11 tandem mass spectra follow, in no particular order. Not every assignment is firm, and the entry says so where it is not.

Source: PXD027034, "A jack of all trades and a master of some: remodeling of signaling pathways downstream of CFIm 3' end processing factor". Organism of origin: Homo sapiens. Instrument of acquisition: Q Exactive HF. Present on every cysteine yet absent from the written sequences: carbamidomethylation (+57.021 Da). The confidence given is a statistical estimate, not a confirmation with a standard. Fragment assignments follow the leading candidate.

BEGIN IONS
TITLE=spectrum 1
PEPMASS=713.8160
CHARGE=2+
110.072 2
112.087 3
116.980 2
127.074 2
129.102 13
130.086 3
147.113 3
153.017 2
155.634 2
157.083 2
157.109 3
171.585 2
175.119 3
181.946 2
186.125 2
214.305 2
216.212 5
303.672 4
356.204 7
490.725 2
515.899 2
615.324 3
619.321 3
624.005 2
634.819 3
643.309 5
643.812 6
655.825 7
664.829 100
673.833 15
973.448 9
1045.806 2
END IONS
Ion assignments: none made
Potential peptides: no peptide assigned

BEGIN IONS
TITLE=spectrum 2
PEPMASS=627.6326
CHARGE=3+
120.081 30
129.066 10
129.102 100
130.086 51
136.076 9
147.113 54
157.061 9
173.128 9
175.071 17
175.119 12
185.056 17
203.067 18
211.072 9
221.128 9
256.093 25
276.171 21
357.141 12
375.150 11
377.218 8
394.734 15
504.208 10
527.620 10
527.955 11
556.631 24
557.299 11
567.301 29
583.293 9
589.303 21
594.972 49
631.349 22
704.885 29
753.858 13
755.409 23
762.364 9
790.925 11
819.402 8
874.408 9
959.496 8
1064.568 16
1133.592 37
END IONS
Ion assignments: none made
Potential peptides: unknown

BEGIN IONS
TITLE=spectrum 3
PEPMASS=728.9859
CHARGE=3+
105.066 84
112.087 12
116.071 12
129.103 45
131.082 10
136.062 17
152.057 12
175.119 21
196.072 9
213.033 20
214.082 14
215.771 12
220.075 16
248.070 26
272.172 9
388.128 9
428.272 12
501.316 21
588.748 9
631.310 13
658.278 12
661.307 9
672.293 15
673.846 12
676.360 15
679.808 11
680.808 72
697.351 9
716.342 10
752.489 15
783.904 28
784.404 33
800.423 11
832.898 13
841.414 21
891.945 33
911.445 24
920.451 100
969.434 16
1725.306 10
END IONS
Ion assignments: 112.09: imm R-NH3; 175.12: y1; 220.08: a2; 248.07: b2; 272.17: y2; 388.13: b4-H2O; 428.27: y3; 676.36: y12-H3PO4^2; 716.34: y12-H2O^2; 752.49: y6; 783.90: y14-H3PO4^2; 784.40: y14-H3PO4^2 M+1; 832.90: y14^2; 841.41: y15-H3PO4^2; 891.95: y16-H3PO4^2; 920.45: y17-H3PO4^2; 969.43: y17^2
Potential peptides: {"SCGTDSQSENEAS(ph)PVKRPR": "75%", "SCGTDSQS(ph)ENEASPVKRPR": "20%"}
These differ only in where the modification sits.

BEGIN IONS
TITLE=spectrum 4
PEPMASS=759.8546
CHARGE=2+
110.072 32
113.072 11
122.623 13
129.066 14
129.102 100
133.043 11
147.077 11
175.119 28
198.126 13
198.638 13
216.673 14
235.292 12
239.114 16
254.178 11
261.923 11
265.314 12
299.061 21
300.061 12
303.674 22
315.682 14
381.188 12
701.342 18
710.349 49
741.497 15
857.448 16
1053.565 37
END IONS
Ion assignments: none made
Potential peptides: none found

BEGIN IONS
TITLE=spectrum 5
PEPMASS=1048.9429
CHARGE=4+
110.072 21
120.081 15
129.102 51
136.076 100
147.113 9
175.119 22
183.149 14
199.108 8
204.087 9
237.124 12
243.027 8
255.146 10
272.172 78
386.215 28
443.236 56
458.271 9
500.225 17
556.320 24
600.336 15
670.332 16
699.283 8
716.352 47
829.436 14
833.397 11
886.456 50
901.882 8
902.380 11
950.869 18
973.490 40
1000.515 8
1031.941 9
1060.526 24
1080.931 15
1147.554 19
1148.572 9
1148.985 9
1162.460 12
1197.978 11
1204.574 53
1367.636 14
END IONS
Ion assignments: 110.07: imm H; 120.08: imm F; 136.08: imm Y; 175.12: y1; 199.11: b2; 255.15: y2-NH3; 272.17: y2; 386.22: y3; 443.24: y4; 556.32: y5; 699.28: b6; 716.35: y6; 829.44: y7; 886.46: y8; 901.88: b16-H3PO4^2; 902.38: b16-H3PO4^2 M+1; 950.87: b16^2; 973.49: y9; 1031.94: b18-H3PO4^2; 1060.53: y10; 1080.93: b18^2; 1147.55: y11; 1148.57: y11 M+1; 1148.99: b20-H3PO4^2; 1162.46: b19^2; 1197.98: b20^2; 1204.57: y12; 1367.64: y13
Potential peptides: {"TPS(ph)PVHPSDFSEHNCQPYYASDGATYGSSSGLCLGNPR": "75%", "T(ph)PSPVHPSDFSEHNCQPYYASDGATYGSSSGLCLGNPR": "10%", "TPSPVHPS(ph)DFSEHNCQPYYASDGATYGSSSGLCLGNPR": "10%", "TPSPVHPSDFS(ph)EHNCQPYYASDGATYGSSSGLCLGNPR": "5%"}
These differ only in where the modification sits.

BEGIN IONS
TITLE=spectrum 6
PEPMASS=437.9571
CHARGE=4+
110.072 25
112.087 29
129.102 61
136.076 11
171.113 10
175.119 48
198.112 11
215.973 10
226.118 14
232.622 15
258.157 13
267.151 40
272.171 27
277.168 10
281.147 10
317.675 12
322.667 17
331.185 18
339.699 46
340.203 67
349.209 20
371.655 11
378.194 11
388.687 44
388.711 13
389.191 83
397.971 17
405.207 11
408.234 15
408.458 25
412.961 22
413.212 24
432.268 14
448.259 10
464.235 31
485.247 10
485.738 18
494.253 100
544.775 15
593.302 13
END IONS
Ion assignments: none made
Potential peptides: none found

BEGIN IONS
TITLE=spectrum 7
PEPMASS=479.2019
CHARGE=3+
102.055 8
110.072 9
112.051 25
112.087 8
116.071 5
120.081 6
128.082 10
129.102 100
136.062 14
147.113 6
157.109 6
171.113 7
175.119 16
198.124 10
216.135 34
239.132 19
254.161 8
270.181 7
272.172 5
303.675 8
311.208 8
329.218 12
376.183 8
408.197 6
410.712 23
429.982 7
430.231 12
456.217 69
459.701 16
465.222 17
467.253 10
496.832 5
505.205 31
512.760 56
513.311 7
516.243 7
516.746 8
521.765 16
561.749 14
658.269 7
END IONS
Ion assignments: none made
Potential peptides: unknown

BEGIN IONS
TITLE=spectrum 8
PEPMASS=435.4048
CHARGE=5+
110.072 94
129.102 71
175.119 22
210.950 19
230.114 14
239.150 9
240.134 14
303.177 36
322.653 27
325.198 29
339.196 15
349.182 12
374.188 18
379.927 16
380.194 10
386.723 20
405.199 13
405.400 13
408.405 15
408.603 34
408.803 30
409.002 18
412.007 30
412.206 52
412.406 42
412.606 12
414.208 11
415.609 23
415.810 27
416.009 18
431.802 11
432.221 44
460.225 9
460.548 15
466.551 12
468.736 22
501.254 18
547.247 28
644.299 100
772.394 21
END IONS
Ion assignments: none made
Potential peptides: not identified

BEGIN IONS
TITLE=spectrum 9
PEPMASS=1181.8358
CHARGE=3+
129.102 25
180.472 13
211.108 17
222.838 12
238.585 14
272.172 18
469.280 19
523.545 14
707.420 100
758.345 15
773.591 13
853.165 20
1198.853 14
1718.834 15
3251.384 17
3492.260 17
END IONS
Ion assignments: none made
Potential peptides: not identified

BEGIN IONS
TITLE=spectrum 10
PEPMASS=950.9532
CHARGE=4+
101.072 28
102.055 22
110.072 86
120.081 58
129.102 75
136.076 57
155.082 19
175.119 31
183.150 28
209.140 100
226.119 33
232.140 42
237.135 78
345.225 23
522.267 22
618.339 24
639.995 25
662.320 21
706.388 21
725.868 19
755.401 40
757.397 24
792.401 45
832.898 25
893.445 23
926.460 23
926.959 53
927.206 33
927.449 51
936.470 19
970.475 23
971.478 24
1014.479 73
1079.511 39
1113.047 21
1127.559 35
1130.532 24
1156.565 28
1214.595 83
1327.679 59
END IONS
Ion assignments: 102.06: imm E; 110.07: imm H; 175.12: y1; 209.14: a2; 232.14: y2; 237.14: b2; 345.23: y3; 522.27: b5; 618.34: y5; 755.40: y6; 757.40: y14^2; 792.40: b8; 832.90: b17^2; 893.45: b9; 926.46: precursor-H3PO4^4; 926.96: y17-H2O^2; 927.45: y8; 970.48: y18-H3PO4^2; 1014.48: y9; 1079.51: b11; 1113.05: y21-H3PO4^2; 1127.56: y10; 1214.60: y11; 1327.68: y12
Potential peptides: {"HVGDLGNVTADKDGVADVS(ph)IEDSVISLSGDHCIIGR": "70%", "HVGDLGNVTADKDGVADVSIEDS(ph)VISLSGDHCIIGR": "25%"}
These differ only in where the modification sits.

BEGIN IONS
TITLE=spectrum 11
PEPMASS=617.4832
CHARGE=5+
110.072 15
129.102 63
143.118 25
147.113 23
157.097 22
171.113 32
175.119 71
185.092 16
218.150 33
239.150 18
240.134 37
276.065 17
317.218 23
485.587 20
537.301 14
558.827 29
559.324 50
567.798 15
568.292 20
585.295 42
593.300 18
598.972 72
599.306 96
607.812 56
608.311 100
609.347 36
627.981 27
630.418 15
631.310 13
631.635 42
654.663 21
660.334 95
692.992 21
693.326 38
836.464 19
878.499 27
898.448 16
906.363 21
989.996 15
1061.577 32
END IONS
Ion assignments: none made
Potential peptides: none found